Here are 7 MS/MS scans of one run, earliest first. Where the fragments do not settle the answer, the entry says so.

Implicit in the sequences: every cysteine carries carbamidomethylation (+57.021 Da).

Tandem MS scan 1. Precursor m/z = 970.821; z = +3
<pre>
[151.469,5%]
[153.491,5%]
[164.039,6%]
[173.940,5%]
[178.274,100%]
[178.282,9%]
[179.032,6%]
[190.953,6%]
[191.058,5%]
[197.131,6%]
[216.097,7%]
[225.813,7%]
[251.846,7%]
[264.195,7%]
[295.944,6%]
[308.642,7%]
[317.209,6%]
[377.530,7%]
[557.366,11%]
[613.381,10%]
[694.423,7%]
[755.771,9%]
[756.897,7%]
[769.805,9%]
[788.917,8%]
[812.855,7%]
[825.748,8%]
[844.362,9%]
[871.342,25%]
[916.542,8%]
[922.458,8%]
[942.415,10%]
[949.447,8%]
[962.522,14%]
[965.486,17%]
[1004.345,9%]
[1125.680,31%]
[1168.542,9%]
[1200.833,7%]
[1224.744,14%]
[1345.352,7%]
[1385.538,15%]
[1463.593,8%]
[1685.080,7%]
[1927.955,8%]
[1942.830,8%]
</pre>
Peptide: RPEDEDEVENGDTSLVGVFKHPSIIK - 60%
Annotation:
<pre>
[151.469,5%] "none"
[153.491,5%] "none"
[164.039,6%] "none"
[173.940,5%] "none"
[178.274,100%] "none"
[178.282,9%] "none"
[179.032,6%] "none"
[190.953,6%] "none"
[191.058,5%] "none"
[197.131,6%] "none"
[216.097,7%] "none"
[225.813,7%] "none"
[251.846,7%] "none"
[264.195,7%] "none"
[295.944,6%] "none"
[308.642,7%] "none"
[317.209,6%] "none"
[377.530,7%] "none"
[557.366,11%] "y5"
[613.381,10%] "none"
[694.423,7%] "y6"
[755.771,9%] "none"
[756.897,7%] "none"
[769.805,9%] "none"
[788.917,8%] "none"
[812.855,7%] "none"
[825.748,8%] "none"
[844.362,9%] "none"
[871.342,25%] "b7"
[916.542,8%] "none"
[922.458,8%] "none"
[942.415,10%] "none"
[949.447,8%] "none"
[962.522,14%] "none"
[965.486,17%] "none"
[1004.345,9%] "none"
[1125.680,31%] "y10"
[1168.542,9%] "b21-H2O^2"
[1200.833,7%] "none"
[1224.744,14%] "y11"
[1345.352,7%] "none"
[1385.538,15%] "b12"
[1463.593,8%] "none"
[1685.080,7%] "none"
[1927.955,8%] "none"
[1942.830,8%] "none"
</pre>

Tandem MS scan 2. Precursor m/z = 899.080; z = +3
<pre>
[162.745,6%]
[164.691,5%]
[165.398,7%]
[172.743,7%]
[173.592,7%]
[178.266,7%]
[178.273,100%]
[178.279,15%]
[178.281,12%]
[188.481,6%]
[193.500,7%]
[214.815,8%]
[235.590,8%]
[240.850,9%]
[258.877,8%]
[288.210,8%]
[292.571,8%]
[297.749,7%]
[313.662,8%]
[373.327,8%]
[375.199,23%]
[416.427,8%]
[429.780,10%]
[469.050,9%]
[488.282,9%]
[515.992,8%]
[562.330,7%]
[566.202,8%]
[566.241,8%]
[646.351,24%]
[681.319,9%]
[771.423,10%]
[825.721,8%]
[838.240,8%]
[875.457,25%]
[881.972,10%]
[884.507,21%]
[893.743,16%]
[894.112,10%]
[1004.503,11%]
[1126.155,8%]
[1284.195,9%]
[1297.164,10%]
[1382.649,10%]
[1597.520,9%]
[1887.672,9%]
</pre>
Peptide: SKAELELLMDDDDDTETQGTINNK - 90%
Order not shown by the fragments: S1-L7, M9-T15, T17-Q18, G19-T20, N22-K24
Annotation:
<pre>
[162.745,6%] "none"
[164.691,5%] "none"
[165.398,7%] "none"
[172.743,7%] "none"
[173.592,7%] "none"
[178.266,7%] "none"
[178.273,100%] "none"
[178.279,15%] "none"
[178.281,12%] "none"
[188.481,6%] "none"
[193.500,7%] "none"
[214.815,8%] "none"
[235.590,8%] "none"
[240.850,9%] "none"
[258.877,8%] "none"
[288.210,8%] "none"
[292.571,8%] "none"
[297.749,7%] "none"
[313.662,8%] "none"
[373.327,8%] "none"
[375.199,23%] "y3"
[416.427,8%] "none"
[429.780,10%] "none"
[469.050,9%] "none"
[488.282,9%] "y4"
[515.992,8%] "none"
[562.330,7%] "none"
[566.202,8%] "none"
[566.241,8%] "none"
[646.351,24%] "y6"
[681.319,9%] "none"
[771.423,10%] "b7"
[825.721,8%] "none"
[838.240,8%] "none"
[875.457,25%] "y8"
[881.972,10%] "none"
[884.507,21%] "b8"
[893.743,16%] "none"
[894.112,10%] "none"
[1004.503,11%] "y9"
[1126.155,8%] "none"
[1284.195,9%] "none"
[1297.164,10%] "none"
[1382.649,10%] "none"
[1597.520,9%] "none"
[1887.672,9%] "none"
</pre>

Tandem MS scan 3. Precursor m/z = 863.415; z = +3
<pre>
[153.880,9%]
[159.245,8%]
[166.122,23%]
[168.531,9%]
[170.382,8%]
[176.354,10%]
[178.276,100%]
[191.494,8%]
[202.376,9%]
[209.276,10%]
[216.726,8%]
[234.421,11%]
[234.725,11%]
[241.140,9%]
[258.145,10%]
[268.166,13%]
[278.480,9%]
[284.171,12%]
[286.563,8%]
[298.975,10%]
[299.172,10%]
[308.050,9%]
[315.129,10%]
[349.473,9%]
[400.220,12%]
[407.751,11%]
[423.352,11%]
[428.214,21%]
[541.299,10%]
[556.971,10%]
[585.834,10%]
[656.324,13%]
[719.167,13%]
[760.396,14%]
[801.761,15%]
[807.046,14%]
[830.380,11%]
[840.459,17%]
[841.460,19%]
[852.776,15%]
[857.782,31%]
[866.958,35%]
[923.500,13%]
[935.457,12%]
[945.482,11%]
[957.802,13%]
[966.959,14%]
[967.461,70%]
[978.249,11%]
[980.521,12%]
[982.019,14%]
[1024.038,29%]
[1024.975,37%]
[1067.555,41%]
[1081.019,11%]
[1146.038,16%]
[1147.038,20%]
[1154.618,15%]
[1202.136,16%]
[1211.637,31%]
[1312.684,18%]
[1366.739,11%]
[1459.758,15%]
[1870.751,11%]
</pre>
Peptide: IGQEIDPNDM(ox)FTGSNIDTLNIHK - 90%
Order not shown by the fragments: I1-Q3, P7-M10, S14-I16, D17-I21, H22-K23
Annotation:
<pre>
[153.880,9%] "none"
[159.245,8%] "none"
[166.122,23%] "none"
[168.531,9%] "none"
[170.382,8%] "none"
[176.354,10%] "none"
[178.276,100%] "none"
[191.494,8%] "none"
[202.376,9%] "none"
[209.276,10%] "none"
[216.726,8%] "none"
[234.421,11%] "none"
[234.725,11%] "none"
[241.140,9%] "none"
[258.145,10%] "none"
[268.166,13%] "none"
[278.480,9%] "none"
[284.171,12%] "y2"
[286.563,8%] "none"
[298.975,10%] "none"
[299.172,10%] "b3"
[308.050,9%] "none"
[315.129,10%] "none"
[349.473,9%] "none"
[400.220,12%] "a4"
[407.751,11%] "none"
[423.352,11%] "none"
[428.214,21%] "b4"
[541.299,10%] "b5"
[556.971,10%] "none"
[585.834,10%] "none"
[656.324,13%] "b6"
[719.167,13%] "none"
[760.396,14%] "none"
[801.761,15%] "none"
[807.046,14%] "none"
[830.380,11%] "none"
[840.459,17%] "y7"
[841.460,19%] "y7 M+1"
[852.776,15%] "none"
[857.782,31%] "none"
[866.958,35%] "none"
[923.500,13%] "none"
[935.457,12%] "none"
[945.482,11%] "none"
[957.802,13%] "none"
[966.959,14%] "y17^2"
[967.461,70%] "none"
[978.249,11%] "none"
[980.521,12%] "none"
[982.019,14%] "none"
[1024.038,29%] "none"
[1024.975,37%] "none"
[1067.555,41%] "none"
[1081.019,11%] "y19^2"
[1146.038,16%] "none"
[1147.038,20%] "none"
[1154.618,15%] "y10"
[1202.136,16%] "none"
[1211.637,31%] "y11"
[1312.684,18%] "y12"
[1366.739,11%] "none"
[1459.758,15%] "y13"
[1870.751,11%] "none"
</pre>

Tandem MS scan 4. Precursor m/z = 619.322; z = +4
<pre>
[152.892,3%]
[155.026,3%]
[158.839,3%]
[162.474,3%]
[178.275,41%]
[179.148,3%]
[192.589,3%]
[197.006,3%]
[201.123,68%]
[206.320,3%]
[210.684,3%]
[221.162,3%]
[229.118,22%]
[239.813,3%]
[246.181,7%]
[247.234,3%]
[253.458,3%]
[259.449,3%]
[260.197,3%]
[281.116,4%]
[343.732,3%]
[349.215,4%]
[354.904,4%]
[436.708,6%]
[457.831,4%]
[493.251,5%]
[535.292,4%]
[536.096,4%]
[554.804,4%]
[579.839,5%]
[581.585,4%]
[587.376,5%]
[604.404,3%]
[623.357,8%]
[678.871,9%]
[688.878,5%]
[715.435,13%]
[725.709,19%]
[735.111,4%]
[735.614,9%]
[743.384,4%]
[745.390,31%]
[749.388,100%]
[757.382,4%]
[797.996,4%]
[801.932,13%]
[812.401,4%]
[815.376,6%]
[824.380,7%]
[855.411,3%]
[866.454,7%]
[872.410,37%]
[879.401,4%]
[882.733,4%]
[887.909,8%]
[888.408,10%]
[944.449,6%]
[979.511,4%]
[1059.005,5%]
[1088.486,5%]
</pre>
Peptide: DLAERASELDESKDSIQDLIVK - 90%
Order not shown by the fragments: D1-L2, E4-S7, D10-E11, K13-I16, D18-I20, V21-K22
Annotation:
<pre>
[152.892,3%] "none"
[155.026,3%] "none"
[158.839,3%] "none"
[162.474,3%] "none"
[178.275,41%] "none"
[179.148,3%] "none"
[192.589,3%] "none"
[197.006,3%] "none"
[201.123,68%] "a2"
[206.320,3%] "none"
[210.684,3%] "none"
[221.162,3%] "none"
[229.118,22%] "b2"
[239.813,3%] "none"
[246.181,7%] "y2"
[247.234,3%] "none"
[253.458,3%] "none"
[259.449,3%] "none"
[260.197,3%] "none"
[281.116,4%] "none"
[343.732,3%] "none"
[349.215,4%] "y6-H2O^2"
[354.904,4%] "none"
[436.708,6%] "b8^2"
[457.831,4%] "none"
[493.251,5%] "b9^2"
[535.292,4%] "none"
[536.096,4%] "none"
[554.804,4%] "none"
[579.839,5%] "y10^2"
[581.585,4%] "none"
[587.376,5%] "y5"
[604.404,3%] "none"
[623.357,8%] "y11^2"
[678.871,9%] "y12-H2O^2"
[688.878,5%] "none"
[715.435,13%] "y6"
[725.709,19%] "y19^3"
[735.111,4%] "none"
[735.614,9%] "none"
[743.384,4%] "none"
[745.390,31%] "y13^2"
[749.388,100%] "y20^3"
[757.382,4%] "none"
[797.996,4%] "none"
[801.932,13%] "y14^2"
[812.401,4%] "none"
[815.376,6%] "none"
[824.380,7%] "none"
[855.411,3%] "none"
[866.454,7%] "y15^2"
[872.410,37%] "b8"
[879.401,4%] "none"
[882.733,4%] "none"
[887.909,8%] "none"
[888.408,10%] "none"
[944.449,6%] "b17^2"
[979.511,4%] "none"
[1059.005,5%] "none"
[1088.486,5%] "none"
</pre>

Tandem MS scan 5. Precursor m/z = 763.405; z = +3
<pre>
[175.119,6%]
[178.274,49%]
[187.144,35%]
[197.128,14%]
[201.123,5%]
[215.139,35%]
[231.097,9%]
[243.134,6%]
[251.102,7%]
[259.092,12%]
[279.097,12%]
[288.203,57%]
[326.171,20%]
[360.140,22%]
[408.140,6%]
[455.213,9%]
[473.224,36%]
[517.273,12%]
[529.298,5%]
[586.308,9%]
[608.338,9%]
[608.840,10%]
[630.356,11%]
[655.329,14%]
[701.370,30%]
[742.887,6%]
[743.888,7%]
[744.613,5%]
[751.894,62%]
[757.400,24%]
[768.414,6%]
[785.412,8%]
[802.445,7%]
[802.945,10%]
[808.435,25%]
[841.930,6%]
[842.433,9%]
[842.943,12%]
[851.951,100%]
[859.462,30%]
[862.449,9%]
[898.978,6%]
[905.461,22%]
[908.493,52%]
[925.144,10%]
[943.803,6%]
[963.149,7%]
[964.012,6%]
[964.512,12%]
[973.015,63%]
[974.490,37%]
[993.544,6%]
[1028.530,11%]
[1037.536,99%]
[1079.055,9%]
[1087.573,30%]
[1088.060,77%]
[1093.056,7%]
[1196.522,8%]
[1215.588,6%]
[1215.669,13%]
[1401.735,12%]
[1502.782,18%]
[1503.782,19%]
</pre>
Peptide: ITEELSITGEKLDTQLNDLR - 99%
Order not shown by the fragments: G9-E10, T14-Q15, N17-D18
Annotation:
<pre>
[175.119,6%] "y1"
[178.274,49%] "none"
[187.144,35%] "a2"
[197.128,14%] "b2-H2O"
[201.123,5%] "internal LS"
[215.139,35%] "b2"
[231.097,9%] "internal TE"
[243.134,6%] "internal EL"
[251.102,7%] "none"
[259.092,12%] "internal EE"
[279.097,12%] "none"
[288.203,57%] "y2"
[326.171,20%] "b3-H2O"
[360.140,22%] "internal TEE"
[408.140,6%] "none"
[455.213,9%] "b4-H2O"
[473.224,36%] "b4"
[517.273,12%] "y4"
[529.298,5%] "none"
[586.308,9%] "b5"
[608.338,9%] "y10^2"
[608.840,10%] "y10^2 M+1"
[630.356,11%] "y5"
[655.329,14%] "b6-H2O"
[701.370,30%] "y12^2"
[742.887,6%] "y13-H2O^2"
[743.888,7%] "none"
[744.613,5%] "none"
[751.894,62%] "y13^2"
[757.400,24%] "p-H2O^3"
[768.414,6%] "b7-H2O"
[785.412,8%] "none"
[802.445,7%] "none"
[802.945,10%] "none"
[808.435,25%] "y14^2"
[841.930,6%] "none"
[842.433,9%] "y7-NH3"
[842.943,12%] "y15-H2O^2"
[851.951,100%] "y15^2"
[859.462,30%] "y7"
[862.449,9%] "none"
[898.978,6%] "none"
[905.461,22%] "none"
[908.493,52%] "y16^2"
[925.144,10%] "none"
[943.803,6%] "none"
[963.149,7%] "none"
[964.012,6%] "y17-H2O^2"
[964.512,12%] "y17-H2O^2 M+1"
[973.015,63%] "y17^2"
[974.490,37%] "y8"
[993.544,6%] "none"
[1028.530,11%] "y18-H2O^2"
[1037.536,99%] "y18^2"
[1079.055,9%] "y19-H2O^2"
[1087.573,30%] "y9"
[1088.060,77%] "y19^2"
[1093.056,7%] "none"
[1196.522,8%] "none"
[1215.588,6%] "none"
[1215.669,13%] "y10"
[1401.735,12%] "y12"
[1502.782,18%] "y13"
[1503.782,19%] "y13 M+1"
</pre>

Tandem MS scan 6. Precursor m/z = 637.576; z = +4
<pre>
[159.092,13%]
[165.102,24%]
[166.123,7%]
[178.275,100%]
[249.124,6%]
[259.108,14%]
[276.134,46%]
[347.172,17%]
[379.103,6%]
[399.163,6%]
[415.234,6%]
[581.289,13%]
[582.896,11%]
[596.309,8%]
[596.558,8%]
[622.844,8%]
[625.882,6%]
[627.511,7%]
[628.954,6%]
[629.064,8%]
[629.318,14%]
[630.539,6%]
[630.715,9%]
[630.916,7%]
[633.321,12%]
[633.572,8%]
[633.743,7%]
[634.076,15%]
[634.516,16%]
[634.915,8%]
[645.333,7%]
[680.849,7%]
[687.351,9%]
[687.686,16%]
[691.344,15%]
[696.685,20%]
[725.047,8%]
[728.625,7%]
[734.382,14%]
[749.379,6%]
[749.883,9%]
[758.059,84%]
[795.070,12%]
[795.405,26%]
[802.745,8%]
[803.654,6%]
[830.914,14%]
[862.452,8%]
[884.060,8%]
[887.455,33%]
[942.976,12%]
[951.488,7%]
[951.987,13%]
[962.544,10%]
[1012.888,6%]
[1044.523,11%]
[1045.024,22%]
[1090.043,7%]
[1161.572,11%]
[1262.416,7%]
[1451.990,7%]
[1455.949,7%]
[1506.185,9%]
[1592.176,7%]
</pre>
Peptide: FQALWQLYHLEQQKEELTDK - 99%
Order not shown by the fragments: F1-Q2, L10-Q13, K14-E16, L17-K20
Annotation:
<pre>
[159.092,13%] "Imm-W"
[165.102,24%] "none"
[166.123,7%] "none"
[178.275,100%] "none"
[249.124,6%] "none"
[259.108,14%] "b2-NH3"
[276.134,46%] "b2"
[347.172,17%] "b3"
[379.103,6%] "none"
[399.163,6%] "none"
[415.234,6%] "none"
[581.289,13%] "none"
[582.896,11%] "none"
[596.309,8%] "none"
[596.558,8%] "none"
[622.844,8%] "none"
[625.882,6%] "none"
[627.511,7%] "none"
[628.954,6%] "none"
[629.064,8%] "none"
[629.318,14%] "none"
[630.539,6%] "none"
[630.715,9%] "none"
[630.916,7%] "none"
[633.321,12%] "p-NH3^4"
[633.572,8%] "p-NH3^4 M+1"
[633.743,7%] "none"
[634.076,15%] "none"
[634.516,16%] "none"
[634.915,8%] "none"
[645.333,7%] "none"
[680.849,7%] "y11^2"
[687.351,9%] "none"
[687.686,16%] "none"
[691.344,15%] "b16^3"
[696.685,20%] "y16^3"
[725.047,8%] "none"
[728.625,7%] "none"
[734.382,14%] "y17^3"
[749.379,6%] "y12^2"
[749.883,9%] "y12^2 M+1"
[758.059,84%] "y18^3"
[795.070,12%] "none"
[795.405,26%] "none"
[802.745,8%] "none"
[803.654,6%] "none"
[830.914,14%] "y13^2"
[862.452,8%] "y7"
[884.060,8%] "none"
[887.455,33%] "y14^2"
[942.976,12%] "y15-NH3^2"
[951.488,7%] "y15^2"
[951.987,13%] "y15^2 M+1"
[962.544,10%] "none"
[1012.888,6%] "none"
[1044.523,11%] "y16^2"
[1045.024,22%] "y16^2 M+1"
[1090.043,7%] "none"
[1161.572,11%] "none"
[1262.416,7%] "none"
[1451.990,7%] "none"
[1455.949,7%] "none"
[1506.185,9%] "none"
[1592.176,7%] "none"
</pre>

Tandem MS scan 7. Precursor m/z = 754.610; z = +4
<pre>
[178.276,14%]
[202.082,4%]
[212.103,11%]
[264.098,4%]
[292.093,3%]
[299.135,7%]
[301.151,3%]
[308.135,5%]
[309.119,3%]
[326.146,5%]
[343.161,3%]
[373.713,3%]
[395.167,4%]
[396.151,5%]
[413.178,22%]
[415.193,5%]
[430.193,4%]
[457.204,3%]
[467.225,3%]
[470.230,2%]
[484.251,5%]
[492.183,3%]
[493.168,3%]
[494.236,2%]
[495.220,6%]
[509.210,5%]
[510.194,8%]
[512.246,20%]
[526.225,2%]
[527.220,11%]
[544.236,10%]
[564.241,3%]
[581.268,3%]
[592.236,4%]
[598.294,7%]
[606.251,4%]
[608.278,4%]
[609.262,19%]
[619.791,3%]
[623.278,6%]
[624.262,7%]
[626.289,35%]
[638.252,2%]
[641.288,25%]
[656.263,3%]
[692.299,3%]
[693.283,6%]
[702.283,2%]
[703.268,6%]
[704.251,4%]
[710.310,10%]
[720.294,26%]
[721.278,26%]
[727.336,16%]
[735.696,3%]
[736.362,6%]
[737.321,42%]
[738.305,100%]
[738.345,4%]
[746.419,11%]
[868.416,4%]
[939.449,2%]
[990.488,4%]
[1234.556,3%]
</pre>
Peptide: NPNSNVELAGGNASLTIEDEDEPFNAGIK - 90%
Order not shown by the fragments: N1-P2, E7-L8, G10-E18, D19-E20, D21-E22, P23-K29
Annotation:
<pre>
[178.276,14%] "none"
[202.082,4%] "internal NS"
[212.103,11%] "b2"
[264.098,4%] "none"
[292.093,3%] "none"
[299.135,7%] "internal PNS"
[301.151,3%] "internal SNV"
[308.135,5%] "b3-H2O"
[309.119,3%] "b3-NH3"
[326.146,5%] "b3"
[343.161,3%] "internal NVE"
[373.713,3%] "y7^2"
[395.167,4%] "b4-H2O"
[396.151,5%] "b4-NH3"
[413.178,22%] "b4"
[415.193,5%] "internal NSNV"
[430.193,4%] "internal SNVE"
[457.204,3%] "none"
[467.225,3%] "none"
[470.230,2%] "none"
[484.251,5%] "none"
[492.183,3%] "none"
[493.168,3%] "none"
[494.236,2%] "none"
[495.220,6%] "none"
[509.210,5%] "b5-H2O"
[510.194,8%] "b5-NH3"
[512.246,20%] "internal PNSNV"
[526.225,2%] "none"
[527.220,11%] "b5"
[544.236,10%] "none"
[564.241,3%] "none"
[581.268,3%] "none"
[592.236,4%] "none"
[598.294,7%] "a6"
[606.251,4%] "none"
[608.278,4%] "b6-H2O"
[609.262,19%] "b6-NH3"
[619.791,3%] "none"
[623.278,6%] "none"
[624.262,7%] "none"
[626.289,35%] "b6"
[638.252,2%] "none"
[641.288,25%] "internal PNSNVE"
[656.263,3%] "none"
[692.299,3%] "none"
[693.283,6%] "none"
[702.283,2%] "none"
[703.268,6%] "none"
[704.251,4%] "none"
[710.310,10%] "none"
[720.294,26%] "none"
[721.278,26%] "none"
[727.336,16%] "none"
[735.696,3%] "none"
[736.362,6%] "none"
[737.321,42%] "b7-H2O"
[738.305,100%] "b7-NH3"
[738.345,4%] "none"
[746.419,11%] "y7"
[868.416,4%] "b8"
[939.449,2%] "b9"
[990.488,4%] "y9"
[1234.556,3%] "y11"
</pre>

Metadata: The material is from Saccharomyces cerevisiae. Sample details: material: purified proteins (cohesin, Tof1-Csm3, Chl1); treatment: with Mrc1; extract: size exclusion chromatography crosslink enrichment; fraction: SEC fraction 7. The digest was prepared with trypsin. Instrument | Orbitrap Fusion Lumos.